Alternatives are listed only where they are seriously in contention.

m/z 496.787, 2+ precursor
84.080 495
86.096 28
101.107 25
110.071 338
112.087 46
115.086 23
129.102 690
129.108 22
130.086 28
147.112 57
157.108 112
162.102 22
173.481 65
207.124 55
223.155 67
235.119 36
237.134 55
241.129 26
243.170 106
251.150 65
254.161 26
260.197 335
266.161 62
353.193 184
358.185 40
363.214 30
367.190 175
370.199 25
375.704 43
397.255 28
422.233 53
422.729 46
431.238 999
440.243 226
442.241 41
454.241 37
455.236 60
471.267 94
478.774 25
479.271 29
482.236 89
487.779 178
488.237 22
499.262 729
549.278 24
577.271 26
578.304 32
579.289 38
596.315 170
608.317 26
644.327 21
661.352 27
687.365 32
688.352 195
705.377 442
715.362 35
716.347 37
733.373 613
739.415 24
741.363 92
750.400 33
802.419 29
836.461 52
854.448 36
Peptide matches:
1. RPSTGPHKL [very strong, 99%]
Monoisotopic mass: 991.5563 Da
Share of listed intensity explained: 71%
Cleavages seen: 7 of 8
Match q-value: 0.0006
Assignments:
imm(K-17) 84.080
imm(L/I) 86.096
imm(K) 101.107
imm(H) 110.071
imm(R-17) 112.087
PH-28 internal 207.124
PH internal 235.119
b2-17 237.134
b5-18^2 241.129
y2-17 243.170
b2 254.161
y2 260.197
HK internal 266.161
b7-18^2 358.185
PHK internal 363.214
b7^2 367.190
y3 397.255
b8-18^2 422.233
b8-17^2 422.729
b8^2 431.238
b4 442.241
a5 471.267
b5-17 482.236
parent-18^2 487.779
b5 499.262
PSTGPH internal 577.271
b6-18 578.304
b6-17 579.289
b6 596.315
a7 705.377
b7-18 715.362
b7-17 716.347
b7 733.373
y7 739.415
y8 836.461

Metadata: Sample: Homo sapiens. Sample details: run type: fraction series; strain: SK-N-MC expressing HLA-A*02:01; material: cells; health: Ewing sarcoma; treatment: interferon gamma; dose: 100 IU/mL; time: 24 h; extract: HLA class I peptides (bb7.2 immunoprecipitation); fraction: 9. Digestion: none; peptides measured without protease treatment. Which instrument and fragmentation? Orbitrap Fusion and HCD.